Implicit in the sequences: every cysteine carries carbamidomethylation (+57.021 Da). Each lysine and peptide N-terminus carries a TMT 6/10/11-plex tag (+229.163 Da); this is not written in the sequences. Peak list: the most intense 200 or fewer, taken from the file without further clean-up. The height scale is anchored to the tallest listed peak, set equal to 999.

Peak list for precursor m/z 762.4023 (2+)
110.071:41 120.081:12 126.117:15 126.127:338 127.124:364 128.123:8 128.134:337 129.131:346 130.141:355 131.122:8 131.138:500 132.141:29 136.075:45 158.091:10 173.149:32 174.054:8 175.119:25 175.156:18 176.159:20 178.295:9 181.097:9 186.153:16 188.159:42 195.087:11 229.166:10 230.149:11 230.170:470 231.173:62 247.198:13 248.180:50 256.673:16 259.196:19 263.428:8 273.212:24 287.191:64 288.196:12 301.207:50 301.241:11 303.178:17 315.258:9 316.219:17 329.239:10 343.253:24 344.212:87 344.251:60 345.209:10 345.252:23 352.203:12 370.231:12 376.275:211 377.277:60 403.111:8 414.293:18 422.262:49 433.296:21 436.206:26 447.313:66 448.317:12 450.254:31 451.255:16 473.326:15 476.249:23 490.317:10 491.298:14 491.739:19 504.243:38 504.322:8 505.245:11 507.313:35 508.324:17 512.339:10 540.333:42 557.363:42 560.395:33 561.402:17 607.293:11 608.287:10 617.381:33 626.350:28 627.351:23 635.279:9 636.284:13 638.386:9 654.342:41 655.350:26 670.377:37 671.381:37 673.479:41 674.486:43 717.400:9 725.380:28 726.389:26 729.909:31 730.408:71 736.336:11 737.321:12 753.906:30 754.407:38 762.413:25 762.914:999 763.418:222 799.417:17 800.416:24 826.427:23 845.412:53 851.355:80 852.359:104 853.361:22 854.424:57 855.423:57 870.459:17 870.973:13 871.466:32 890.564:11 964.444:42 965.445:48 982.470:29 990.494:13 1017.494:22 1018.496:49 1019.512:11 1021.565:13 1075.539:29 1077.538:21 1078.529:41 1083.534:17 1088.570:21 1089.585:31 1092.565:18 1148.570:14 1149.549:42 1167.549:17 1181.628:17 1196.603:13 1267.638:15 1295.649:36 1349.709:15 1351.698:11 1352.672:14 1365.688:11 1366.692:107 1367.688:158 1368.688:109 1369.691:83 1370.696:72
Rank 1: GYGFAEYMK (0.99)
Theoretical neutral mass: 1522.7896 Da; Precursor mass error: +0.3 ppm; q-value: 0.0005
Ions assigned:
376.275	y1
507.313	y2
670.377	y3
799.417	y4
870.459	y5
287.191	b1
450.254	b2
654.342	b4
725.380	b5
854.424	b6
1017.494	b7
259.196	a1
422.262	a2
626.350	a4
826.427	a6
120.081	immonium F
136.075	immonium Y
230.170	cleaved tag
126.117	reporter
126.127	reporter
127.124	reporter
128.123	reporter
128.134	reporter
129.131	reporter
130.141	reporter
131.138	reporter
132.141	reporter 13C
231.173	cleaved tag 13C
288.196	b1 13C
377.277	y1 13C
451.255	b2 13C
627.351	a4 13C
655.350	b4 13C
726.389	b5 13C
855.423	b6 13C
Probably mixed in: NCMTDLLAK, charge 2, m/z 762.42; its peaks: y2 447.313, b2 504.243, y3 560.395, b3 635.279, y4 673.479, b5 851.355, b6 964.444

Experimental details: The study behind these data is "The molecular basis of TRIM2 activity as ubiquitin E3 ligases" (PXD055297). Species in the dataset: Homo sapiens and Mus musculus. Recorded for this sample: method: TMT isobaric labelling, high pH reversed-phase fractionation, nanoLC-MS/MS DDA; fraction: fraction 3. Enzymatic digestion was performed using trypsin. MS/MS fragmentation: HCD.